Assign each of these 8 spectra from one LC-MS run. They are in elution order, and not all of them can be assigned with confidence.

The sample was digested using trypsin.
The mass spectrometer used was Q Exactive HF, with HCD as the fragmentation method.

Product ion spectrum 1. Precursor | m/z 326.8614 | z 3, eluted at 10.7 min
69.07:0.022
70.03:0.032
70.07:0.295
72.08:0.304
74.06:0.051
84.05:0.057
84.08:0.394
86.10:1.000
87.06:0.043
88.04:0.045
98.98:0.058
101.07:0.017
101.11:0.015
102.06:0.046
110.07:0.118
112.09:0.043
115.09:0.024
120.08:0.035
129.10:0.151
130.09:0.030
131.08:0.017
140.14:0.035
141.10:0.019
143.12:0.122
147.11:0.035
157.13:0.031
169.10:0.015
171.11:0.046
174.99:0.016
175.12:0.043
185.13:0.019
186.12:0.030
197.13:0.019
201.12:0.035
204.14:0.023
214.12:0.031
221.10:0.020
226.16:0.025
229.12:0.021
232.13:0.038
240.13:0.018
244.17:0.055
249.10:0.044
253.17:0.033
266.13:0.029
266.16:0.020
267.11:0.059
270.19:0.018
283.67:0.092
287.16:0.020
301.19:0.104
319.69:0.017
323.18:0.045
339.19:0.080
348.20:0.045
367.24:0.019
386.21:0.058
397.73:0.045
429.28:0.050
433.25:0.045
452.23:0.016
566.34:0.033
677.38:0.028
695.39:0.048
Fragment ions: 147.11 is y1 +K, 74.06 is y1 2+, 244.17 is y2 +P, 429.28 is y3 +K[Carbamidomethyl], 566.34 is y4 +H, 283.67 is y4 2+, 695.39 is y5 +E, 348.20 is y5 2+, 397.73 is y6 2+ +V, 433.25 is y7 2+ +A, 185.13 is b2 +LA, 129.10 is y1-H2O, 130.09 is y1-NH3, 226.16 is y2-H2O, 677.38 is y5-H2O, 339.19 is y5-H2O 2+, 157.13 is a2, 143.12 is internal AV-CO, 171.11 is internal AV, 201.12 is internal VE-CO, 229.12 is internal VE, 249.10 is internal EH-H2O, 267.11 is internal EH, 323.18 is internal HK[Carbamidomethyl], 70.07 is P immonium, 72.08 is V immonium, 84.05 is E-H2O immonium, 84.08 is K-NH3 immonium, 86.10 is L/I immonium, 101.11 is K immonium, 102.06 is E immonium, 110.07 is H immonium
Leading candidate: LAVEHK[Carbamidomethyl]PK - 0.75 or another sequence or form - 0.25

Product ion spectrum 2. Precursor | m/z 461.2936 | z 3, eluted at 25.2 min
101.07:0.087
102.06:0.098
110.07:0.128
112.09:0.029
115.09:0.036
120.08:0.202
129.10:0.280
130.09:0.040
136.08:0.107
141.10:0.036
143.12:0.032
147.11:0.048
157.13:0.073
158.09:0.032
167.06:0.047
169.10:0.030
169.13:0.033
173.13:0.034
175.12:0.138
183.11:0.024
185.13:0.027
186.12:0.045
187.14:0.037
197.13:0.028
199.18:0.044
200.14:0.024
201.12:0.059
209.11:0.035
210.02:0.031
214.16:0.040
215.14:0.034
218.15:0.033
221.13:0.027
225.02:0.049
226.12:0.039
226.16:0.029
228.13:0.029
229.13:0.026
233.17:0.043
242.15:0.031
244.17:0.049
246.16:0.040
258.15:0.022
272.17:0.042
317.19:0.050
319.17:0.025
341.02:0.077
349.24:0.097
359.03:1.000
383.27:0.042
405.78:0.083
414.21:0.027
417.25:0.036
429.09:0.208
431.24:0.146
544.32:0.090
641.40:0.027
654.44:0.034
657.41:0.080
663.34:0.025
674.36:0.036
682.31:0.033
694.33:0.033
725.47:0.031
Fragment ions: 175.12 is y1 +R, 246.16 is y2 +A, 317.19 is y3 +A, 431.24 is y4 +N, 544.32 is y5 +I, 657.41 is y6 +L, 185.13 is b2 +AI, 725.47 is b7, 158.09 is y1-NH3, 229.13 is y2-NH3, 414.21 is y4-NH3, 157.13 is a2, 112.09 is R-NH3 immonium
Leading candidate: AIKK[Carbamidomethyl]GGILINAAR - 0.35 or AIK[Carbamidomethyl]KGGILINAAR - 0.35 or another sequence or form - 0.30

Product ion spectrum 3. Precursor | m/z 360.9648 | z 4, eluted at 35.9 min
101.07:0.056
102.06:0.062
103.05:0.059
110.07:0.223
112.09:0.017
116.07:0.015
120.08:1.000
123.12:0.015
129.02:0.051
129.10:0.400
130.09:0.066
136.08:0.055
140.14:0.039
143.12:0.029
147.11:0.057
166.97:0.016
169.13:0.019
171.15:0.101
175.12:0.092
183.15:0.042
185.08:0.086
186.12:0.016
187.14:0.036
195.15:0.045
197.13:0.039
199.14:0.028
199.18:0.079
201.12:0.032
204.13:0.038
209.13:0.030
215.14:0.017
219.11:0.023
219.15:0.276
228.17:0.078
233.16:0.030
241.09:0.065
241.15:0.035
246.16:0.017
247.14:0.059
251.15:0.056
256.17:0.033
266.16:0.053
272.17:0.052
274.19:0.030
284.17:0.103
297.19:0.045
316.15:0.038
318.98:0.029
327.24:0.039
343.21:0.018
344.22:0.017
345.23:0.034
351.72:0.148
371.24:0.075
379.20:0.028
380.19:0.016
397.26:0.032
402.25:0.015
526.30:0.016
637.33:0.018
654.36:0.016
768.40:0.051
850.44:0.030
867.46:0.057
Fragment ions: 147.11 is y1 +K, 284.17 is y2 +H, 397.26 is y3 +L, 526.30 is y4 +E, 654.36 is y5 +Q, 768.40 is y6 +N, 867.46 is y7 +V, 247.14 is b2 +FV, 129.10 is y1-H2O, 130.09 is y1-NH3, 266.16 is y2-H2O, 637.33 is y5-NH3, 850.44 is y7-NH3, 219.15 is a2, 171.15 is internal VV-CO, 199.14 is internal VV, 228.17 is internal VK, 251.15 is internal LH, 327.24 is internal VVK, 380.19 is internal ELH, 101.07 is Q immonium, 102.06 is E immonium, 110.07 is H immonium, 120.08 is F immonium
Leading candidate: FVVKVVNQELHK selected as M+1 - 0.99
Elemental formula: C67H110N18O17
Calculated mass: 1438.8296 Da
Intensity explained: 64%
Residues whose order the peaks leave open: F1-V2, V3-V5

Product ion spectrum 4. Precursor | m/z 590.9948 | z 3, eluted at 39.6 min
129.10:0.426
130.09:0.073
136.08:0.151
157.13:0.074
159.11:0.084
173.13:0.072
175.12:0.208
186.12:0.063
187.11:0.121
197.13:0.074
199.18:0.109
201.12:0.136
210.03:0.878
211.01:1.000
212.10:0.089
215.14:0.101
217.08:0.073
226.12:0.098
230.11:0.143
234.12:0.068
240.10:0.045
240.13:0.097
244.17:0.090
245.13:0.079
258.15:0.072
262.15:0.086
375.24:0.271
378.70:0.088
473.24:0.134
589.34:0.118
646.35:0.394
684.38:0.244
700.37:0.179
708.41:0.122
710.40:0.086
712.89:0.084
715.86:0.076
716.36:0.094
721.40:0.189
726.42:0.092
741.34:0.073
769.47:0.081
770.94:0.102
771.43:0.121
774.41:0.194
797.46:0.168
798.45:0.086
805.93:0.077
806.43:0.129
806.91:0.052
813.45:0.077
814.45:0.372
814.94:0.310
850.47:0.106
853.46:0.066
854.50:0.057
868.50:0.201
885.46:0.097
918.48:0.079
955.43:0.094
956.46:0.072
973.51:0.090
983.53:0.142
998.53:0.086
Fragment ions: 175.12 is y1 +R, 262.15 is y2 +S, 375.24 is y3 +I, 589.34 is y5 +VD, 646.35 is y6 +G, 774.41 is y7 +Q, 973.51 is y9 +AQ, 721.40 is y13 2+, 770.94 is y14 2+ +V, 814.45 is y15 2+ +S, 230.11 is b3 +AAS, 684.38 is b7, 797.46 is b8 +L, 868.50 is b9 +A, 245.13 is y2-NH3, 378.70 is y7-H2O 2+, 885.46 is y8-NH3, 712.89 is y13-NH3 2+, 805.93 is y15-NH3 2+, 212.10 is b3-H2O, 769.47 is a8, 240.13 is internal ASV-H2O, 258.15 is internal ASV, 771.43 is y14 2+ iso1, 806.43 is y15-NH3 2+ iso1
Leading candidate: AASVQRALAQQGVDISR selected as M+1 - 0.99
Elemental formula: C73H128N26O25
Calculated mass: 1768.9544 Da
Intensity explained: 39%
Residues whose order the peaks leave open: Q5-A7, V13-D14

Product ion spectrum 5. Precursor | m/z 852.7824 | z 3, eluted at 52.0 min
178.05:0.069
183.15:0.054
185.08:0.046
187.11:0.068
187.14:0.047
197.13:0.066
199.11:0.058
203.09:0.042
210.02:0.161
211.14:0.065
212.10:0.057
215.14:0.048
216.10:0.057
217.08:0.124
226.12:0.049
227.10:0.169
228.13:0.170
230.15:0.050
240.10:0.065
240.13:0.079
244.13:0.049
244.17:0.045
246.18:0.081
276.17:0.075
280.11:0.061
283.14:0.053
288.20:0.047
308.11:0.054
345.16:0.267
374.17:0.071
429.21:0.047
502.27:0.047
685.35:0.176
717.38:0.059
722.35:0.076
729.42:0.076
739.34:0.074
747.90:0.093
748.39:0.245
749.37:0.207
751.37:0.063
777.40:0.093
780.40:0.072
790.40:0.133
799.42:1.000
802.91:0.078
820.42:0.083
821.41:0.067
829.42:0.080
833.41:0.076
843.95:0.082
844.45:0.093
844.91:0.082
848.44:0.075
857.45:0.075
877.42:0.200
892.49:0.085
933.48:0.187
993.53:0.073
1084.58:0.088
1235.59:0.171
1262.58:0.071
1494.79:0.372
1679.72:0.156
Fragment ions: 246.18 is y2 +VK, 729.42 is y6, 892.49 is y7 +Y, 993.53 is y8 +T, 1494.79 is y12, 747.90 is y12 2+, 345.16 is b3 +AIC[Carbamidomethyl], 749.37 is b6 +FKE, 933.48 is b8 +AL, 374.17 is internal PEF
Leading candidate: AIC[Carbamidomethyl]FKEALQPEFKTYQQQVVK selected as M+1 - 0.90
Elemental formula: C117H183N29O33S
Calculated mass: 2554.3254 Da
Intensity explained: 22%
Residues whose order the peaks leave open: A1-C3, F4-E6, A7-L8, P10-K13, Q16-V19, V20-K21

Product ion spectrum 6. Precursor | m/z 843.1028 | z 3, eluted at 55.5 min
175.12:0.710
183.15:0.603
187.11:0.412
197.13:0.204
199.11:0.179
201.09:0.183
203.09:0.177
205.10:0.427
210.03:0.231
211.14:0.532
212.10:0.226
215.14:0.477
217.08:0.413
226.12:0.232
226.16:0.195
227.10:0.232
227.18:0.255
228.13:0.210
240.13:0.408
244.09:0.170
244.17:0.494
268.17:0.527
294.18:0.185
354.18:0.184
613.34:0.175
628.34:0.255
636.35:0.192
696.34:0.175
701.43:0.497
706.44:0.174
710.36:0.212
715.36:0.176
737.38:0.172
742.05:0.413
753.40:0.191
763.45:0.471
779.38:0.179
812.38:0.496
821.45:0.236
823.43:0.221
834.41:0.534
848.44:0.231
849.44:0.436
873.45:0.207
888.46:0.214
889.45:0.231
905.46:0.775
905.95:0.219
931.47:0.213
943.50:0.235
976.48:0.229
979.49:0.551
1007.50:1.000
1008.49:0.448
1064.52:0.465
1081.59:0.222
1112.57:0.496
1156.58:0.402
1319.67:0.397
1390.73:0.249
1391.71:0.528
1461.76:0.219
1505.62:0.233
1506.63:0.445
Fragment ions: 175.12 is y1 +R, 636.35 is y5, 1319.67 is y10, 1390.73 is y11 +A, 1461.76 is y12 +A, 848.44 is y14 2+ +PH, 905.46 is y16 2+ +GG, 1007.50 is y18 2+ +GF, 1112.57 is y20 2+ +PL, 742.05 is y20 3+, 205.10 is b2 +FG, 212.10 is internal GGP, 268.17 is internal PLG
Leading candidate: FGVPLGFGGPHAAYFSTK[Carbamidomethyl]DAFKR - 0.65 or another sequence or form - 0.35

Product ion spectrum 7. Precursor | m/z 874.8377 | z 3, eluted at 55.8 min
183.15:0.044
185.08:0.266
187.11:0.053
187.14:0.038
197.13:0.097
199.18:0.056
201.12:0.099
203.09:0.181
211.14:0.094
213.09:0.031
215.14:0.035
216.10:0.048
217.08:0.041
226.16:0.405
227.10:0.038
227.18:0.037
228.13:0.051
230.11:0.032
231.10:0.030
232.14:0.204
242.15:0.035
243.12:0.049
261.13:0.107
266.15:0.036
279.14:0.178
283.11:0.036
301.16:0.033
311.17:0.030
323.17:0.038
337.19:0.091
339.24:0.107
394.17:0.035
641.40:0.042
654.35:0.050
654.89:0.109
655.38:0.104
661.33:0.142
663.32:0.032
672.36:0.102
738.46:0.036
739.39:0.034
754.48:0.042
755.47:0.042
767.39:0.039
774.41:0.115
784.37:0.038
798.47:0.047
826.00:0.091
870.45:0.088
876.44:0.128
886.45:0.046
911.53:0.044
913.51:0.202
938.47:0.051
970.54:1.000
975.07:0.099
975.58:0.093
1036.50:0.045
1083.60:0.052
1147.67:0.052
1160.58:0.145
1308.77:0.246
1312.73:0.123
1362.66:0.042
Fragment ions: 232.14 is y2 +GR, 661.33 is y6, 774.41 is y7 +I, 970.54 is y9 +PV, 1083.60 is y10 +L, 1308.77 is y12 +PK, 654.89 is y12 2+, 975.07 is y18 2+, 201.12 is b2 +IS, 672.36 is b6, 1312.73 is b12, 826.00 is b15 2+ +PKL, 311.17 is b3-H2O, 654.35 is b6-H2O, 339.24 is internal PKL
Leading candidate: ISQTELKLGTLQPKLPVIVTNDGR selected as M+2 - 0.60 or ISQTELKLGTLQ[Deamidated]PKLPVIVTNDGR selected as M+1 - 0.25

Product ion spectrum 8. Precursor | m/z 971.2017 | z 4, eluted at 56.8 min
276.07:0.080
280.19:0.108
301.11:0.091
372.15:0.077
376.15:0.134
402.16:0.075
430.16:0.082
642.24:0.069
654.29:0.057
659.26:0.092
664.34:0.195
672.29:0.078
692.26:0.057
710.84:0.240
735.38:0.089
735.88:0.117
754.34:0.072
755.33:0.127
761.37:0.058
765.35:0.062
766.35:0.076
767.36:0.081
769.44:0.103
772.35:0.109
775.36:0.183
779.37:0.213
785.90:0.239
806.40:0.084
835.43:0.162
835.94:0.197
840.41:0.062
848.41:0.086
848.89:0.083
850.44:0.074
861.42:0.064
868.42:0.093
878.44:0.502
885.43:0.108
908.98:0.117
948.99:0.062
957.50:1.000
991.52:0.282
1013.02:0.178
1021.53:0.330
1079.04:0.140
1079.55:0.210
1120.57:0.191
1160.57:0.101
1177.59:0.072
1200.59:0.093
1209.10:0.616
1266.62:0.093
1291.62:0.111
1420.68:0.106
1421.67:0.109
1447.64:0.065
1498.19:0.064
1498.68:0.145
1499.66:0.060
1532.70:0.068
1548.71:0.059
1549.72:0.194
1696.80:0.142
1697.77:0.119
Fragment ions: 769.44 is y6, 735.38 is y12 2+, 785.90 is y13 2+ +T, 835.43 is y14 2+ +V, 908.98 is y15 2+ +F, 957.50 is y16 2+ +P, 1021.53 is y17 2+ +Q, 1079.04 is y18 2+ +D, 1160.57 is y19 2+ +Y, 1209.10 is y20 2+ +P, 806.40 is y20 3+, 1266.62 is y21 2+ +D, 1447.64 is y24 2+ +SDC[Carbamidomethyl], 1498.19 is y25 2+ +T, 402.16 is b4, 659.26 is b7 +AAD, 772.35 is b8 +L, 885.43 is b9 +L, 948.99 is y16-NH3 2+, 1013.02 is y17-NH3 2+, 1200.59 is y20-NH3 2+, 642.24 is b7-NH3, 754.34 is b8-H2O, 755.33 is b8-NH3, 868.42 is b9-NH3, 276.07 is internal DC[Carbamidomethyl], 301.11 is internal DAN, 372.15 is internal DANA, 376.15 is internal DPY, 735.88 is y12 2+ iso1, 835.94 is y14 2+ iso1, 1079.55 is y18 2+ iso1, 1498.68 is y25 2+ iso1
Leading candidate: TDANAADLLTSDC[Carbamidomethyl]DPYDQPFVTGERTQEGFYKVR selected as M+2 - 0.90
Elemental formula: C167H251N45O60S
Calculated mass: 3878.7694 Da
Intensity explained: 58%
Residues whose order the peaks leave open: T1-N4, A5-D7, S11-C13, G23-E28, G29-R34